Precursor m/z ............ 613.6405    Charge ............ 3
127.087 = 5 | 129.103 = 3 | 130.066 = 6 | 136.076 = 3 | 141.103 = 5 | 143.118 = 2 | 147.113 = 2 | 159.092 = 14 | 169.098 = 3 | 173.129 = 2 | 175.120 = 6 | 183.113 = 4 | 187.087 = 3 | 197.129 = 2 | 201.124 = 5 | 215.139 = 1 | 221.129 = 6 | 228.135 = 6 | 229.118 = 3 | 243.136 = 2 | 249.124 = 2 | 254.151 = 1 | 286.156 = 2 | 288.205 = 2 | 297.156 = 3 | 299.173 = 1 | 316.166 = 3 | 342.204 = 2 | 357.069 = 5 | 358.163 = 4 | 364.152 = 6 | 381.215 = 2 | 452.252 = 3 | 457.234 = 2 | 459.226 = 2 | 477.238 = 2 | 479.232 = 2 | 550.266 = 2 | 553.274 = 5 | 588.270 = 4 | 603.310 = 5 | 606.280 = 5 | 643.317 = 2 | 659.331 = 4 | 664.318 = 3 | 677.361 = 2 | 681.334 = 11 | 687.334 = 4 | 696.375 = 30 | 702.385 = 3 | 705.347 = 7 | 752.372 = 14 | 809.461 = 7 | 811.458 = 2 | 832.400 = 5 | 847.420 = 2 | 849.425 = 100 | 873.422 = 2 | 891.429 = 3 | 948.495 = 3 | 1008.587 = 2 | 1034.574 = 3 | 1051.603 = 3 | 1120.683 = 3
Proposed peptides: {"TFDLEVWVPAQNTYR": "99%"}
Elemental formula: C85H123N21O25
Calculated monoisotopic mass: 1837.8999 Da
Precursor error: -0.1 ppm
Bond coverage: 11 of 14
Source protein: Serine--tRNA ligase (serS, A0A7H8UIK7)
Organism: Enterobacter cloacae
Residues the ladder does not order: T1-F2, N12-Y14
Ions assigned: y1 (175.120), y4 (553.274), y5 (681.334), y6 (752.372), y7 (849.425), y8 (948.495), b2 (249.124), b3 (364.152), b4 (477.238), b5 (606.280), b6 (705.347), b7 (891.429), y7-17 (832.400), b4-18 (459.226), b5-18 (588.270), b6-18 (687.334), b7-18 (873.422), a2 (221.129), a6 (677.361), internal PA-28 (141.103), internal PA (169.098), internal VP (197.129), internal DL-28 (201.124), internal LE-28 (215.139), internal DL (229.118), internal LE (243.136), internal VW (286.156), internal PAQ (297.156), internal LEV (342.204), internal DLE (358.163), internal DLEV (457.234), imm Y (136.076), imm W (159.092)

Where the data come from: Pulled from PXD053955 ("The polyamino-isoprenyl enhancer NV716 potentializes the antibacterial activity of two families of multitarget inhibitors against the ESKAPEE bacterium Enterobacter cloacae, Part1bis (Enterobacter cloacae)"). The origin of the sample is Enterobacter cloacae. Sample details: strain: ATCC 23355; material: cell lysate; extract: streptavidin enrichment of click-labelled proteins. Digestion was done with trypsin. The instrument in this experiment was Q Exactive Plus. Fragments with a clear isotope pattern were recalculated as singly charged ions.